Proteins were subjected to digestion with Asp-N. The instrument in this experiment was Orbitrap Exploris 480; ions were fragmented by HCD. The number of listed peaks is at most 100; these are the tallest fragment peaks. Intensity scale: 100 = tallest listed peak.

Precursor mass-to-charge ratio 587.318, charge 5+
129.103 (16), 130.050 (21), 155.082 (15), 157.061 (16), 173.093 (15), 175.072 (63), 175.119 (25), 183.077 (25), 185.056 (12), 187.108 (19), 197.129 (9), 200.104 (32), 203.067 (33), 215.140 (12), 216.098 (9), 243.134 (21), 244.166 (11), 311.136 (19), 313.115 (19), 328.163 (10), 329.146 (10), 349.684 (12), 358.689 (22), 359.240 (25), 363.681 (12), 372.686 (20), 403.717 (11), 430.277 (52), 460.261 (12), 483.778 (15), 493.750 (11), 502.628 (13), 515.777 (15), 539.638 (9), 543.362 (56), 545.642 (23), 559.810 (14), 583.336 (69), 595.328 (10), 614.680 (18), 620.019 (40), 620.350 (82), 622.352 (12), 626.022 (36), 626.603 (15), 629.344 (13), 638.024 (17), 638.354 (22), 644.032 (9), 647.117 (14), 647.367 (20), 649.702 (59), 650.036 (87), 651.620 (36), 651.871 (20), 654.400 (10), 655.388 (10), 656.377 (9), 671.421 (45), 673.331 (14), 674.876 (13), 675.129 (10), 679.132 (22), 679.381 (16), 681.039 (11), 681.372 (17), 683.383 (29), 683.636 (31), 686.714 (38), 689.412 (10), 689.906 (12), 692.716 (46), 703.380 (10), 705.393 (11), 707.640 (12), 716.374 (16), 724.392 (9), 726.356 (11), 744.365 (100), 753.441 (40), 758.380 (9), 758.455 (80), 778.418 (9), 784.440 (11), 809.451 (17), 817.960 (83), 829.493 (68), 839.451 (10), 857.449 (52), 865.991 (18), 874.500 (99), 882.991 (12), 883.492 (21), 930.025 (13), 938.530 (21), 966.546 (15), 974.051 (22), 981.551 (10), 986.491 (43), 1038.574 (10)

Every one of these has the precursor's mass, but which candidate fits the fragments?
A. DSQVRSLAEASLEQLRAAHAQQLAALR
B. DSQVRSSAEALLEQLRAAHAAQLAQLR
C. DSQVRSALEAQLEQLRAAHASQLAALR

Answer: C
Matches among the b and y ions: 16 for A, 4 for B and 29 for C.

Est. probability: 99%
Peak assignments:
175.119	y1
359.240	y3
430.277	y4
543.362	y5
671.421	y6
758.455	y7
829.493	y8
966.546	y9
483.778	y9++
689.412	y13++
753.441	y14++
502.628	y14+++
817.960	y15++
545.642	y15+++
874.500	y16++
583.336	y16+++
938.530	y17++
626.022	y17+++
974.051	y18++
649.702	y18+++
1038.574	y19++
692.716	y19+++
203.067	b2
673.331	b6
744.365	b7
372.686	b7++
857.449	b8
986.491	b9
493.750	b9++
654.400	y6-NH3
809.451	y15-NH3++
865.991	y16-NH3++
930.025	y17-NH3++
185.056	b2-H2O
313.115	b3-H2O
328.163	b6-H2O++
726.356	b7-H2O
363.681	b7-H2O++
175.072	a2
716.374	a7
200.104	internal AQ
215.140	internal LE-CO
216.098	internal SQ
243.134	internal LE
311.136	internal EAQ-H2O
329.146	internal EAQ
650.036	y18+++ isotope